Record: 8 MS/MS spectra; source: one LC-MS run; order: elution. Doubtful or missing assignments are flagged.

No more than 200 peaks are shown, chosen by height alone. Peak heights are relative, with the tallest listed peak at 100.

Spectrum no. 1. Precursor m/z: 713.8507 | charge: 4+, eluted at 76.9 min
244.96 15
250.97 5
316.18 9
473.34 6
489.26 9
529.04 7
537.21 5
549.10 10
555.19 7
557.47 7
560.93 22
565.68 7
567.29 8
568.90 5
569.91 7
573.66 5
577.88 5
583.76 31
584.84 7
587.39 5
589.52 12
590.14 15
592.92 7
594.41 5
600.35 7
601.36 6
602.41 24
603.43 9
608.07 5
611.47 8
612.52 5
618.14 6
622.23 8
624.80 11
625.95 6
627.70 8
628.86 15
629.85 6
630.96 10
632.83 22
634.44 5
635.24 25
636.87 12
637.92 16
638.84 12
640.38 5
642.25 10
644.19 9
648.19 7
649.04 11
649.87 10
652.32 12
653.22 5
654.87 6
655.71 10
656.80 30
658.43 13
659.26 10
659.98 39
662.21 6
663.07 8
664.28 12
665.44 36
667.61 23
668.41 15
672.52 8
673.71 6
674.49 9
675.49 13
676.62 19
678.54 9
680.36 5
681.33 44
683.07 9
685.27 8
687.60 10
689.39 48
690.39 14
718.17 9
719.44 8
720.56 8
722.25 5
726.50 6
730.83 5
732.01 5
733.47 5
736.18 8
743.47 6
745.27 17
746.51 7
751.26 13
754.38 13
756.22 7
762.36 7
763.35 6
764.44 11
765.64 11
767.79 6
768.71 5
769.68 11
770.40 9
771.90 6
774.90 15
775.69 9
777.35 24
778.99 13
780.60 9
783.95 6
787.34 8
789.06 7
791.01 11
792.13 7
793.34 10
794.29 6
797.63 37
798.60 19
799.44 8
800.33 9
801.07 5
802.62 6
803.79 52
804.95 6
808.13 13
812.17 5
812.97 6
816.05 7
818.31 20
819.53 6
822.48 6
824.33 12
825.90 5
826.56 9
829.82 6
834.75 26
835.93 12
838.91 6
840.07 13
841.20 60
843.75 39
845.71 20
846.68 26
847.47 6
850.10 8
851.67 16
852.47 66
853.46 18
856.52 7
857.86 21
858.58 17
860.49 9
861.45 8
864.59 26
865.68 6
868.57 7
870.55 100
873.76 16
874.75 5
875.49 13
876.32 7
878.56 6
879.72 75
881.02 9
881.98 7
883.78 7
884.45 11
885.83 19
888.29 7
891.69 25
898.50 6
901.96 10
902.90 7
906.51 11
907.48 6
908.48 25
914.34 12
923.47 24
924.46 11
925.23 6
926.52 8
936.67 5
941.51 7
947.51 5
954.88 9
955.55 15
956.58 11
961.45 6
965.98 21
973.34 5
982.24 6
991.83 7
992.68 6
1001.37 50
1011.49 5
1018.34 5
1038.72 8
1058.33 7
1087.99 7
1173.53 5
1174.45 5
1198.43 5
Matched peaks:
489.26: y4
602.41: y5
689.39: y6
852.47: y7
923.47: y8
803.79: y21(3+)
870.55: y23(3+)
745.27: b7
719.44: b13(2+)
1001.37: b18(2+)
316.18: b3 or y3-NH3
603.43: y5+i
690.39: y6+i
853.46: y7+i
924.46: y8+i
Assignment: DEAESGRIQAKN(+0.98)HLESYAYSLRNSL
Match probability: 0.45
Other candidates: DEAESGRIQ(+0.98)AKNHLESYAYSLRNSL (0.15); DEAESGRIQAKNHLESYAYSLRN(+0.98)SL (0.05); none of these (0.35)
The peaks do not settle the modification site.

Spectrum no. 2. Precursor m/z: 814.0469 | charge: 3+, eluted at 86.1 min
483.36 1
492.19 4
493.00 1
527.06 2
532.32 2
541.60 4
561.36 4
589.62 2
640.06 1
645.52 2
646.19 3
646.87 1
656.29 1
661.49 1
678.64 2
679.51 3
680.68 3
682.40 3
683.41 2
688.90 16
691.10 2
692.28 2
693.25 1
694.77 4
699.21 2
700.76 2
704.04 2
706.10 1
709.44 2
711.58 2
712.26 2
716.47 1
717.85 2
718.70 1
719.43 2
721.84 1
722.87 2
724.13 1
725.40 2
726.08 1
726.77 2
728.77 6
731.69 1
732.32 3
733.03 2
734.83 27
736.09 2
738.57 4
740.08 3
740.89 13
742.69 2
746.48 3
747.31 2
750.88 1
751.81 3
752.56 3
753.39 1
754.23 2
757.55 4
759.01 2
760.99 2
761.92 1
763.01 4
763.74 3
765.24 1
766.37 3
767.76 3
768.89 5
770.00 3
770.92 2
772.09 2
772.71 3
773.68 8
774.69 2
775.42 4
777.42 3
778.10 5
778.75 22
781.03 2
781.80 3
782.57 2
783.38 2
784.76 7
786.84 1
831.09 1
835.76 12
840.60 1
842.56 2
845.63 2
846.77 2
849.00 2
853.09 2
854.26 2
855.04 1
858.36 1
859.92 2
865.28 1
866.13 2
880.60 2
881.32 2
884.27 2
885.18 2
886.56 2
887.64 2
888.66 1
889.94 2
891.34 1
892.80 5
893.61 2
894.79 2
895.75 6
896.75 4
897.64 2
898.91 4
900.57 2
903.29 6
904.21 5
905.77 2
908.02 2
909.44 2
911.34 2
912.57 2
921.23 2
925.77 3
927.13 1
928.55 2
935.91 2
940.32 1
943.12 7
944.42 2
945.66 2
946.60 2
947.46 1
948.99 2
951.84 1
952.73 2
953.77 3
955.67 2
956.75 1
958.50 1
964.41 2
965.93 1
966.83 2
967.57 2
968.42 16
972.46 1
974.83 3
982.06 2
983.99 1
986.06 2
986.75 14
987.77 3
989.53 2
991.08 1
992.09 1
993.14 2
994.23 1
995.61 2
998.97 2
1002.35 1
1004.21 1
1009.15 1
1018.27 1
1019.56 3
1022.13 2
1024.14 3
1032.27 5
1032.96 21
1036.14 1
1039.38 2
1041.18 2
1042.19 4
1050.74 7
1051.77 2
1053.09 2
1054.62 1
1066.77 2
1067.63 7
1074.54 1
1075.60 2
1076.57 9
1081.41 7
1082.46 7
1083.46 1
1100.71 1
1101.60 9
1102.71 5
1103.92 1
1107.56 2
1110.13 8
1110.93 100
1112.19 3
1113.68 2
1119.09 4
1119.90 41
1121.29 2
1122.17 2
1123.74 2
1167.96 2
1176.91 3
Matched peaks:
766.37: b6
1081.41: b9
968.42: b16(2+)
1032.96: b17(2+)
688.90: b17(3+)
1119.90: b19(2+)
740.89: b19-H2O(3+)
1110.93: b19-H2O(2+) or b19-NH3(2+)
Assignment: DTIIHWEGEPINREDEESSLA
Match probability: 0.99
Mods: none
Precursor error: -0.1 ppm
Explained intensity: 29%
Taxon: Schizosaccharomyces pombe

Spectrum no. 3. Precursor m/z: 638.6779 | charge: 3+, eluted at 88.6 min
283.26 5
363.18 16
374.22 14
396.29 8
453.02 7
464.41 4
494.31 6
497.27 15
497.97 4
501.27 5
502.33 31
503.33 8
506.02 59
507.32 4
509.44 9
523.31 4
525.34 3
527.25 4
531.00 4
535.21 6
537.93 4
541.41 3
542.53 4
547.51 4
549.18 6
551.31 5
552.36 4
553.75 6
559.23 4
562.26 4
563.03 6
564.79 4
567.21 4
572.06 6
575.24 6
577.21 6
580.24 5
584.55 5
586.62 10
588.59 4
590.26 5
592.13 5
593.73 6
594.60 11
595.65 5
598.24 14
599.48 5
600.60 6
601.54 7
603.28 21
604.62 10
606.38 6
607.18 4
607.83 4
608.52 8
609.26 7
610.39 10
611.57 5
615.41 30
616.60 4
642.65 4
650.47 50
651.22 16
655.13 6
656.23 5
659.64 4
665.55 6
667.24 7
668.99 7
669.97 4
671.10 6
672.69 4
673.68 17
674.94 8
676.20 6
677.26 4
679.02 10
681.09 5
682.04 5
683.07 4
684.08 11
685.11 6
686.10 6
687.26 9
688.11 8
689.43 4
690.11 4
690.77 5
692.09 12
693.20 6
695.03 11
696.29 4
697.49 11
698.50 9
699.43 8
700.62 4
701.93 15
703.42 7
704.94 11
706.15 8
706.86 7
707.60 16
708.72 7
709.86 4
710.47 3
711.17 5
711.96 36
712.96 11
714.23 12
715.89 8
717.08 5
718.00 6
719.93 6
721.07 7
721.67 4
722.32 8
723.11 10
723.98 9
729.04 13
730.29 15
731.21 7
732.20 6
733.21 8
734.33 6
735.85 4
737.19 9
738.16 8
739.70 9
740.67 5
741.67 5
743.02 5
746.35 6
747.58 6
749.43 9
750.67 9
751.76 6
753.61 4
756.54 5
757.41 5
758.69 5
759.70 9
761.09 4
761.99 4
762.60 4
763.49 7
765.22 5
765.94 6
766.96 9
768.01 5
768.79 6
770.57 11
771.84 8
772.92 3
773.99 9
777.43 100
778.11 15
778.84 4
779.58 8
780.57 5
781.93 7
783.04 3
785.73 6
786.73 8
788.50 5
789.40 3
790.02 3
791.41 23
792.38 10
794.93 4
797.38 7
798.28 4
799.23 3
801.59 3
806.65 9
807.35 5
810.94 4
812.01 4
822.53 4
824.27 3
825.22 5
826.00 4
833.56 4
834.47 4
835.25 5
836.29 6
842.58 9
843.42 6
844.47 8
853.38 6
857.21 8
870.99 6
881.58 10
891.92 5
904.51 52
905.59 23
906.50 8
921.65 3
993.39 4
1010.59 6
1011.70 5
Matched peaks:
374.22: y3
502.33: y4
615.41: y5
842.58: y7
1010.59: y9
506.02: y9(2+)
791.41: b7
396.29: b7(2+)
904.51: b8
650.47: b12(2+)
806.65: b15(2+)
603.28: b5-H2O
503.33: y4+i
616.60: y5+i
792.38: b7+i
905.59: b8+i
Assignment: (+42.01)-DGYRSAVLPANLLQAQR
Match probability: 0.60
Other candidates: none of these (0.40)

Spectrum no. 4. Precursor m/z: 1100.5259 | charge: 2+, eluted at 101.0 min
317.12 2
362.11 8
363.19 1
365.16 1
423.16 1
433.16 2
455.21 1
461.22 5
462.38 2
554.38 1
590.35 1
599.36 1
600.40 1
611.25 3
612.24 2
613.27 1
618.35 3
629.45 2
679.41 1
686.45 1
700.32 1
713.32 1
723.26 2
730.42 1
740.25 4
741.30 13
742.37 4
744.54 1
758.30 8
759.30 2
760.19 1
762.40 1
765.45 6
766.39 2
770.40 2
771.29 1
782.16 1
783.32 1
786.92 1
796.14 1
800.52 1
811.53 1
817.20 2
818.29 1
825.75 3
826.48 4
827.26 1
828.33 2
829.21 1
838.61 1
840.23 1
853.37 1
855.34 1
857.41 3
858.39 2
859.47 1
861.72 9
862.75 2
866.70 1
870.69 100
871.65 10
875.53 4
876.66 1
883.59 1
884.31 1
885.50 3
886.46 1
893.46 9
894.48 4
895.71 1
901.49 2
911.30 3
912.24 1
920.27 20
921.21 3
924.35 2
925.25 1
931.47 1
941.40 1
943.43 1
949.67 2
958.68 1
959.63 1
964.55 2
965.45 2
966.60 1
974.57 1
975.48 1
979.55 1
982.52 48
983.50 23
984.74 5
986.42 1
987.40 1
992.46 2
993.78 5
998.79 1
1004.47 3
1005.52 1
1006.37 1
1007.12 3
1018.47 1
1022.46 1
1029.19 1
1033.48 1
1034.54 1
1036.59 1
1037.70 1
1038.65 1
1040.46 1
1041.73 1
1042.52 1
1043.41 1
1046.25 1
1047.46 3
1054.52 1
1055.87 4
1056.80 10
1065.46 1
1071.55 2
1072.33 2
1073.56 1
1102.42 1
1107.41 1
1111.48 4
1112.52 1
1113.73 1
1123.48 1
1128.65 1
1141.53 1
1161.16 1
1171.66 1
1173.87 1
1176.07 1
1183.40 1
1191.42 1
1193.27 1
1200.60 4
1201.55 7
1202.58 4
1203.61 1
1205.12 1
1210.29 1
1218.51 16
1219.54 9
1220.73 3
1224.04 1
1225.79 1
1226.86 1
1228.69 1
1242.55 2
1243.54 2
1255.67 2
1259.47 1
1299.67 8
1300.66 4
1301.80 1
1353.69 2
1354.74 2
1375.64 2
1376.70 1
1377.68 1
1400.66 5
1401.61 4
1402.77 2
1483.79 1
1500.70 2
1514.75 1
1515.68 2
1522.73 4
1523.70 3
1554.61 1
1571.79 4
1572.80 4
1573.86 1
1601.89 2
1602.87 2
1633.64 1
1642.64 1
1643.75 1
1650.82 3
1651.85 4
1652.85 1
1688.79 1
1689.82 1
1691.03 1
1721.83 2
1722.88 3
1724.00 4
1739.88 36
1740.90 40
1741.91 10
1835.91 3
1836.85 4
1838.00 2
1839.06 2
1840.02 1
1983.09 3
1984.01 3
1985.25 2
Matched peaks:
885.50: y8
982.52: y9
1111.48: y10
1242.55: y11
1299.67: y12
1400.66: y13
758.30: y14(2+)
1571.79: y15
1739.88: y17
870.69: y17(2+)
920.27: y18(2+)
362.11: b3
461.22: b4
629.45: b6
901.49: b9
1218.51: b12
1835.91: b18
965.45: y9-NH3
1721.83: y17-H2O
611.25: b6-H2O
1071.55: b11-H2O
1200.60: b12-H2O
1201.55: b12-NH3
363.19: b3+i
462.38: b4+i
886.46: y8+i
966.60: y9-NH3+i
983.50: y9+i
1112.52: y10+i
1202.58: b12-NH3+i
1219.54: b12+i
1243.54: y11+i
1300.66: y12+i
1401.61: y13+i
1572.80: y15+i
1740.90: y17+i
1836.85: b18+i
Assignment: DVFVPAGNTGMEPGKTSFFQA
Match probability: 0.99
Mods: none
Precursor error: +3.0 ppm
Explained intensity: 56%
Taxon: Schizosaccharomyces pombe

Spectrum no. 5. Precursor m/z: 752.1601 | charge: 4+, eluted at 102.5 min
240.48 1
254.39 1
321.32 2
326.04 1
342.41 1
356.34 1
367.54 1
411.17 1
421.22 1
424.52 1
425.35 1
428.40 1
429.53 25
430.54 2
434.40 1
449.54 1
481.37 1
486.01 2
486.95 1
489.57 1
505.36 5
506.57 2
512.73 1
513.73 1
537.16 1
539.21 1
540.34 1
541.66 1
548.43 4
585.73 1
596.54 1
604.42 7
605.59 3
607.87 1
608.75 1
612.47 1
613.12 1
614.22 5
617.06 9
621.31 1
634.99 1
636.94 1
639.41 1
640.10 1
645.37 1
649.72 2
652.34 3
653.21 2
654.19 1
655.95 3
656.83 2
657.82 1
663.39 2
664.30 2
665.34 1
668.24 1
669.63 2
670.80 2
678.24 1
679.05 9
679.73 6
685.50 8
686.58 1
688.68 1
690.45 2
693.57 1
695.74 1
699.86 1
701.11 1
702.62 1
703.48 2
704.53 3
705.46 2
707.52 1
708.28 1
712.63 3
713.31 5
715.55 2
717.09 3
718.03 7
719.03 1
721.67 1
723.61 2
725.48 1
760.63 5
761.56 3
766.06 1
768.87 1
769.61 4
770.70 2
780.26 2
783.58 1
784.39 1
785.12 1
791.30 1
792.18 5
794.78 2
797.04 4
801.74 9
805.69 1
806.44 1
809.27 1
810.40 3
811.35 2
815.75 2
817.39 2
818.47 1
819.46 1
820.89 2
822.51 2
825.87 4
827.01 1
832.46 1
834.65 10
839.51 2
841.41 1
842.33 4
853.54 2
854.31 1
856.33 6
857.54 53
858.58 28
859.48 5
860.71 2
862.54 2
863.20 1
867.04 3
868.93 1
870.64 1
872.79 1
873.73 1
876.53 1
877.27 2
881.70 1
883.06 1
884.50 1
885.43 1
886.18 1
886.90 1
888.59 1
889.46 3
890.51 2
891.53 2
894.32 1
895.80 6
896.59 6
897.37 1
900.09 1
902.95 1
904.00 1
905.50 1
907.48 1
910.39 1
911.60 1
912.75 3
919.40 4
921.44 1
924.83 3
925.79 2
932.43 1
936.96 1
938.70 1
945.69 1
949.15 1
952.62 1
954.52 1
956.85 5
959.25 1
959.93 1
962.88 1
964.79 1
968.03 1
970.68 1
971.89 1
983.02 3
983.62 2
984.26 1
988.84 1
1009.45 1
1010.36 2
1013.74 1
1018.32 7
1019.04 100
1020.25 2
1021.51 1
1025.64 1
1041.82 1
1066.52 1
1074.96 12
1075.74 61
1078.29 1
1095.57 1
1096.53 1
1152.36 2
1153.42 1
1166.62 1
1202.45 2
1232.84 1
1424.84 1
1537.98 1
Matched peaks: no ion series assigned
Assignment: no confident match

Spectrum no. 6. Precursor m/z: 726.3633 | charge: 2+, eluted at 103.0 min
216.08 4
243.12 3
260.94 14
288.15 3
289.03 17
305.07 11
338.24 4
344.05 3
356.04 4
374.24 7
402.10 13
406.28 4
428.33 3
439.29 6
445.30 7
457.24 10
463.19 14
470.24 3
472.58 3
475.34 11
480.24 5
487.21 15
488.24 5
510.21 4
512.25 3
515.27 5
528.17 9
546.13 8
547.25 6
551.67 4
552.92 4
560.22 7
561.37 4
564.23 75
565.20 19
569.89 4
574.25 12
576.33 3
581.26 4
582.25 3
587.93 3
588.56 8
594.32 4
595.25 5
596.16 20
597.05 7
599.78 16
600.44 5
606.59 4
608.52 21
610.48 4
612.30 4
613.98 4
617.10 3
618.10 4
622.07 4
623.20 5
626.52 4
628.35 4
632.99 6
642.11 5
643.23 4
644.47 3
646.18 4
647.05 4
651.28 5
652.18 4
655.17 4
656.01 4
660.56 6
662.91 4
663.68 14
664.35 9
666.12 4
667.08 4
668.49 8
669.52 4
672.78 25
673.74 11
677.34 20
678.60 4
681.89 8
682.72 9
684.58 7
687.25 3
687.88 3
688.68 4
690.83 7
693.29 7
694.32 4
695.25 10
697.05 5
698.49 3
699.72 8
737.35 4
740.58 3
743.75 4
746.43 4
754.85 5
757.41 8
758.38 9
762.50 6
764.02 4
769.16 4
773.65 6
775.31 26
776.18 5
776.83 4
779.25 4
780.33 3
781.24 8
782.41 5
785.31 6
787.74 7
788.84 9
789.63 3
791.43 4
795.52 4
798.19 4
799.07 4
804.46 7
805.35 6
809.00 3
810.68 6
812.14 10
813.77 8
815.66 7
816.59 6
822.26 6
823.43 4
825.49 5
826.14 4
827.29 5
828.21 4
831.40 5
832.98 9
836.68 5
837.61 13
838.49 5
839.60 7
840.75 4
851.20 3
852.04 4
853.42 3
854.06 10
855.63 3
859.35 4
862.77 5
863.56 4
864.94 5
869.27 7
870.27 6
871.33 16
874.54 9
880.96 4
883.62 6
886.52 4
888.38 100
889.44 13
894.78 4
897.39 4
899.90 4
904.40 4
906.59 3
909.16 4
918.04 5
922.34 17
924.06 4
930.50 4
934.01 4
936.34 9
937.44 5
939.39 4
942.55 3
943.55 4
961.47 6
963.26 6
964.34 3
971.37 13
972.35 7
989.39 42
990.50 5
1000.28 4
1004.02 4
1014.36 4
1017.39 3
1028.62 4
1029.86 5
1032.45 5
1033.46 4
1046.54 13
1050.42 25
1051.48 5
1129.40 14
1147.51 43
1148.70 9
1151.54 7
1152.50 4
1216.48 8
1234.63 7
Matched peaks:
305.07: y3
463.19: y5
564.23: y6
677.34: y7
922.34: y9
1050.42: y10
289.03: b2
402.10: b3
775.31: b6
888.38: b7
989.39: b8
1046.54: b9
1147.51: b10
1234.63: b11
681.89: b12(2+)
546.13: y6-H2O
1032.45: y10-H2O
512.25: b4-H2O
758.38: b6-NH3
871.33: b7-NH3
971.37: b8-H2O
1129.40: b10-H2O
1216.48: b11-H2O
565.20: y6+i
776.18: b6+i
889.44: b7+i
990.50: b8+i
1051.48: y10+i
1148.70: b10+i
Assignment: (+26.02)-DFIKNMITGTSQA
Match probability: 0.85
Other candidates: none of these (0.15)
Mods: an acetaldehyde adduct on the N-terminus
Precursor error: -0.4 ppm
Explained intensity: 37%

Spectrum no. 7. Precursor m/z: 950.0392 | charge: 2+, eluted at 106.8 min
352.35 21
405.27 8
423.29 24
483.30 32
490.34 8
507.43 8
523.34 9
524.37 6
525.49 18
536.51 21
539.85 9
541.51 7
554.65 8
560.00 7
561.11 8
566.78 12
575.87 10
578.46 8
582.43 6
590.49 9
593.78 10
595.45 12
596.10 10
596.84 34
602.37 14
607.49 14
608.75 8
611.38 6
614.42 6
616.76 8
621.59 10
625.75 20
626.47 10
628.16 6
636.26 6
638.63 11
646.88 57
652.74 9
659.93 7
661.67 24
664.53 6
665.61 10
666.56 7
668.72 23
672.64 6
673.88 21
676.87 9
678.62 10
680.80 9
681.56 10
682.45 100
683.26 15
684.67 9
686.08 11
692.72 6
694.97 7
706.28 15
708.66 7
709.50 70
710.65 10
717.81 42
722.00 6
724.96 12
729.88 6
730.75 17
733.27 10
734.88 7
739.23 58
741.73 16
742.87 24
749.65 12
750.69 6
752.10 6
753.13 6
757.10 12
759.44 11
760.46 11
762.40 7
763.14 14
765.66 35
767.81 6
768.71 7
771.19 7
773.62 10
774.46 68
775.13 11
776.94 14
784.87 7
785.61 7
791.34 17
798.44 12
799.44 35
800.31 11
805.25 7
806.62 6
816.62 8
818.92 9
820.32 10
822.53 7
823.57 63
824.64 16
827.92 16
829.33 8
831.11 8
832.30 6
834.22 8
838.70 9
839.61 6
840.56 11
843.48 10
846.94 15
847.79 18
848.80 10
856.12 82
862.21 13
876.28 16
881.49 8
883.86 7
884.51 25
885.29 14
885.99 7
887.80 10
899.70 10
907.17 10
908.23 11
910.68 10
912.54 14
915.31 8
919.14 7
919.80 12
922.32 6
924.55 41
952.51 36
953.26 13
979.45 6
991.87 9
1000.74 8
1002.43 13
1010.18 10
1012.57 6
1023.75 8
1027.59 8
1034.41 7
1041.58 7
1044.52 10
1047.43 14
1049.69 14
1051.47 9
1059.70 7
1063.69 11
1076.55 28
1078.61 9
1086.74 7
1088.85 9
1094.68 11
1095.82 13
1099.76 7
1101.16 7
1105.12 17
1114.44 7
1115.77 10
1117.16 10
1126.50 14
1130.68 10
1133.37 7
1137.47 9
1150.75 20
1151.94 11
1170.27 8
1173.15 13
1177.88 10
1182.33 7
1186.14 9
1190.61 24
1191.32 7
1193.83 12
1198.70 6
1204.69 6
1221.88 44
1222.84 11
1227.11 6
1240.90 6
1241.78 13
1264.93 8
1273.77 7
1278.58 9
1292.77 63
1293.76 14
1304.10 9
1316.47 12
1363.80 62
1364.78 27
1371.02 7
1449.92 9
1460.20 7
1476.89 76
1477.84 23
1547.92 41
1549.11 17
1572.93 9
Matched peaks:
352.35: y3
423.29: y4
607.49: y6
1076.55: y11
1190.61: y12
1572.93: y15
483.30: b4
709.50: b6
823.57: b7
952.51: b8
1049.69: b9
1150.75: b10
1292.77: b12
646.88: b12(2+)
1363.80: b13
682.45: b13(2+)
1476.89: b14
739.23: b14(2+)
1547.92: b15
774.46: b15(2+)
856.12: b16(2+)
405.27: y4-H2O
578.46: b5-H2O
806.62: b7-NH3
1204.69: b11-NH3
924.55: a8
710.65: b6+i
824.64: b7+i
1151.94: b10+i
1293.76: b12+i
1364.78: b13+i
1477.84: b14+i
1549.11: b15+i
Assignment: NVLRIINEPTAAAIAYGL
Match probability: 0.99
Mods: none
Precursor error: +0.7 ppm
Explained intensity: 39%

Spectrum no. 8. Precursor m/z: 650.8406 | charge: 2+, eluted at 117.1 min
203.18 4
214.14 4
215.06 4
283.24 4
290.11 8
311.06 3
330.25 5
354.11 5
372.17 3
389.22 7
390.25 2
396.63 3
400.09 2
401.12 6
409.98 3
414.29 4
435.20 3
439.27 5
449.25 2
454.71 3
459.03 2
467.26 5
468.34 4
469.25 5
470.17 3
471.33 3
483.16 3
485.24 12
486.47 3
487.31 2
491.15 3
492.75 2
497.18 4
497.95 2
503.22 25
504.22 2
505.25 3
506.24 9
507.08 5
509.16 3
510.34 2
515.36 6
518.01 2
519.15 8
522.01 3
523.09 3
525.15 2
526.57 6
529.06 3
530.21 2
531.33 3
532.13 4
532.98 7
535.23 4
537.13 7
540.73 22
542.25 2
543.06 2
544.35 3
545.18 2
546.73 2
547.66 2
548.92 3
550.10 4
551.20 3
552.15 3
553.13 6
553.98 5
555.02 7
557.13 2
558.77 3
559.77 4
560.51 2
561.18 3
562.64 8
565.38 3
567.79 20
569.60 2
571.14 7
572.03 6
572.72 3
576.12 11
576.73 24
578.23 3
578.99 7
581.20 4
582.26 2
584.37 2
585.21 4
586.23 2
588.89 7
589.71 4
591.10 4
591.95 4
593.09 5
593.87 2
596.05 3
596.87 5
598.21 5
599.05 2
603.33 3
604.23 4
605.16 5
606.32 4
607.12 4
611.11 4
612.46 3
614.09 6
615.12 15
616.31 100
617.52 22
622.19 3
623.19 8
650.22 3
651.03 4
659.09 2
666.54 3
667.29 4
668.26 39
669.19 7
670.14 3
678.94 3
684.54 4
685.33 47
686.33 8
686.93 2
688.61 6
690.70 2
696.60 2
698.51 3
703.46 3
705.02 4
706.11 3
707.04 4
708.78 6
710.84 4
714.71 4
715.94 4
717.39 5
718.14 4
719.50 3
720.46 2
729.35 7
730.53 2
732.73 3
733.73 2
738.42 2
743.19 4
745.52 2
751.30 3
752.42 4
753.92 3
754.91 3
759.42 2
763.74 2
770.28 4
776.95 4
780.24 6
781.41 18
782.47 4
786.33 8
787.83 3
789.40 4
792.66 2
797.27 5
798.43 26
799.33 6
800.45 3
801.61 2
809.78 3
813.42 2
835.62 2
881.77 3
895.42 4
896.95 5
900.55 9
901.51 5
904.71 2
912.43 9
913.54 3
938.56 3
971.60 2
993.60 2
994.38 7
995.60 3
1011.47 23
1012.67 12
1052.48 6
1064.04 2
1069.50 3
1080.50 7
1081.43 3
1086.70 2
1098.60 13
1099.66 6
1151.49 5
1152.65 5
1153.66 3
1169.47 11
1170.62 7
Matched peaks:
203.18: y2
290.11: y3
389.22: y4
503.22: y5
616.31: y6
900.55: y9
401.12: b4
685.33: b7
798.43: b8
912.43: b9
1011.47: b10
1098.60: b11
1169.47: b12
485.24: y5-H2O
497.18: b5-H2O
667.29: b7-H2O
668.26: b7-NH3
781.41: b8-NH3
895.42: b9-NH3
1080.50: b11-H2O
1151.49: b12-H2O
390.25: y4+i
504.22: y5+i
669.19: b7-NH3+i
686.33: b7+i
782.47: b8-NH3+i
799.33: b8+i
901.51: y9+i
913.54: b9+i
1012.67: b10+i
1099.66: b11+i
1170.62: b12+i
Assignment: DVDANGILNVSAL
Match probability: 0.99
Mods: none
Precursor error: -0.3 ppm
Explained intensity: 39%

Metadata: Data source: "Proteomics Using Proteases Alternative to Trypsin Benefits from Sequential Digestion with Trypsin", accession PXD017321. The biological material was derived from Schizosaccharomyces pombe OY26. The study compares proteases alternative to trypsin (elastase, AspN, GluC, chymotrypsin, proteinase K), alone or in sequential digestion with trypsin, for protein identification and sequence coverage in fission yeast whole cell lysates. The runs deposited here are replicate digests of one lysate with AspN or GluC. The sample: strain: oy26; material: whole cell lysate; extract: in-gel digest with AspN. Digestion: Asp-N. Instrument and fragmentation method: LTQ Orbitrap Elite, CID. Fragments were measured at unit resolution, so match them within 0.5 m/z.